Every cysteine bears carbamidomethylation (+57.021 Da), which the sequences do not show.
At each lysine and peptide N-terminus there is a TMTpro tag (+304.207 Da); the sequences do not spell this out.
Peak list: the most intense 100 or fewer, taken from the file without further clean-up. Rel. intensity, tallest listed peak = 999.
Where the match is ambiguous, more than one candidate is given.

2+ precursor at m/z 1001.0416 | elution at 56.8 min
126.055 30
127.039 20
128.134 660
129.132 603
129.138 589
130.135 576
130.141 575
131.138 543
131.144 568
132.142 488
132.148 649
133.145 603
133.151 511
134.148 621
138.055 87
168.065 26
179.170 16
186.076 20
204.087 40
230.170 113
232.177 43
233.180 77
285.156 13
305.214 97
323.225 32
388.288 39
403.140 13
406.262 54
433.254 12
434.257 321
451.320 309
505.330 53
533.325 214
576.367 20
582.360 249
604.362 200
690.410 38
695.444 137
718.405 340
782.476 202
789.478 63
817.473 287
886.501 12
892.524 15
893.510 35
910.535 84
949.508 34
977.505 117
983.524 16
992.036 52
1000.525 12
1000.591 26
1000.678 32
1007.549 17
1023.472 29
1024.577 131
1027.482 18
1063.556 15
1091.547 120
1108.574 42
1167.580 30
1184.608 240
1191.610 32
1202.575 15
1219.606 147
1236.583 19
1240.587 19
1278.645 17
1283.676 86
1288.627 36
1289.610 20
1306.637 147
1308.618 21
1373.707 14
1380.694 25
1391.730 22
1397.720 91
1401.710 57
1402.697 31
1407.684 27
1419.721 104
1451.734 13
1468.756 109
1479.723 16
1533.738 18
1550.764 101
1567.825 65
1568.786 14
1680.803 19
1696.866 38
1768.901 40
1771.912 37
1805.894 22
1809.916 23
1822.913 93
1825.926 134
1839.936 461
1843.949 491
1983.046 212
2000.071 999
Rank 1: EVANVCNQSLMK [0.99]
PTMs: only the fixed ones; Chemical formula: C72[13C]14H147N19[15N]4O26S2; From protein: Protein VAC14 homolog (Vac14, Q80W92); Measured neutral mass: 2000.069 Da; Order taken from the database: none
Explained peaks:
reporter ion 128.134
reporter ion 129.132
reporter ion 129.138
reporter ion 130.135
reporter ion 130.141
reporter ion 131.138
reporter ion 131.144
reporter ion 132.142
reporter ion 132.148
reporter ion 133.145
reporter ion 133.151
reporter ion 134.148
int. VAN 285.156
cleaved tag 305.214
int. CNQ 403.140
a1 406.262
b1 434.257
y1 451.320
a2 505.330
b2 533.325
a3 576.367
y2 582.360
b3 604.362
a4 690.410
y3 695.444
b4 718.405
y4 782.476
a5 789.478
b5 817.473
y5-H2O 892.524
y5-NH3 893.510
y5 910.535
a6 949.508
b6 977.505
p-H2O^2+ 992.036
y6-NH3 1007.549
y6 1024.577
a7 1063.556
b7 1091.547
y7-NH3 1167.580
y7 1184.608
a8 1191.610
b8-NH3 1202.575
b8 1219.606
a9 1278.645
y8 1283.676
b9-H2O 1288.627
b9-NH3 1289.610
b9 1306.637
y9-NH3 1380.694
a10 1391.730
y9 1397.720
b10-H2O 1401.710
b10 1419.721
y10-NH3 1451.734
y10 1468.756
b11-NH3 1533.738
b11 1550.764
y11 1567.825

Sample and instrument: Species of origin: Rattus norvegicus. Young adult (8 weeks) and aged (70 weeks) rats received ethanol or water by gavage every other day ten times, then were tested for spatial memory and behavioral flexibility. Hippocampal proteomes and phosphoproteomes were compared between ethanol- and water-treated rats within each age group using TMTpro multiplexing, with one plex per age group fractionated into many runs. The digest was prepared with trypsin. The instrument used was Q Exactive HF.